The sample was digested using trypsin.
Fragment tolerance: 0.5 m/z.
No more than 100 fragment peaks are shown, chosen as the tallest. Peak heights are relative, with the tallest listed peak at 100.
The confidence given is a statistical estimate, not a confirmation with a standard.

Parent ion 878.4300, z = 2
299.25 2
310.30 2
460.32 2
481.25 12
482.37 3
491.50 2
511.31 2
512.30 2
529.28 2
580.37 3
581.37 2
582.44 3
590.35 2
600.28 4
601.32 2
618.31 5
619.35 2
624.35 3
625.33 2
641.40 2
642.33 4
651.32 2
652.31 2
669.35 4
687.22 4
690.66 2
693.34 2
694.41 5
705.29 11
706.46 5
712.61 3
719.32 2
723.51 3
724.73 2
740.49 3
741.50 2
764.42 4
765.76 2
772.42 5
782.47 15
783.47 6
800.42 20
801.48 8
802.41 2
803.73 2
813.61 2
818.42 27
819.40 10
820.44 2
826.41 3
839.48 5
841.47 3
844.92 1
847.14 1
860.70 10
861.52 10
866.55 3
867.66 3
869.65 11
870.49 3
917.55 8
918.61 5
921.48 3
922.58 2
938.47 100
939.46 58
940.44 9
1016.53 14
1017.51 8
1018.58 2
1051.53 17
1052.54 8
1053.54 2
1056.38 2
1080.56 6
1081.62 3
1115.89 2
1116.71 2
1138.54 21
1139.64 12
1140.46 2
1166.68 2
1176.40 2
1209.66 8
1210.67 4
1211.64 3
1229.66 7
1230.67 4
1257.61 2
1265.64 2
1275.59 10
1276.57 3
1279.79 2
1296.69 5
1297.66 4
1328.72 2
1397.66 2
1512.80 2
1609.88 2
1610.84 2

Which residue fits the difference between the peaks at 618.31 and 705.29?
A residue mass of 87.03, that of serine (S), matches the observed gap of 86.98.

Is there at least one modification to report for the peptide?
No, none to report.

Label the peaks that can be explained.
481.25 y4; 482.37 y4 M+1; 580.37 y5; 600.28 b7-H2O; 618.31 b7; 619.35 b7 M+1; 687.22 b8-H2O; 694.41 y6; 705.29 b8; 706.46 b8 M+1; 800.42 b9-H2O; 801.48 b9-H2O M+1; 818.42 b9; 819.40 b9 M+1; 841.47 y7; 869.65 precursor-H2O++; 921.48 y8-NH3; 922.58 y8-NH3 M+1; 938.47 y8; 939.46 y8 M+1; 1051.53 y9; 1052.54 y9 M+1; 1138.54 y10; 1139.64 y10 M+1; 1209.66 y11; 1210.67 y11 M+1; 1257.61 b13-H2O; 1275.59 b13; 1276.57 b13 M+1; 1296.69 y12; 1297.66 y12 M+1

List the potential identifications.
SGVDTSASLPFNVGNYK (almost certain)

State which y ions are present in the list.
y4, y5, y6, y7, y8, y9, y10, y11 and y12.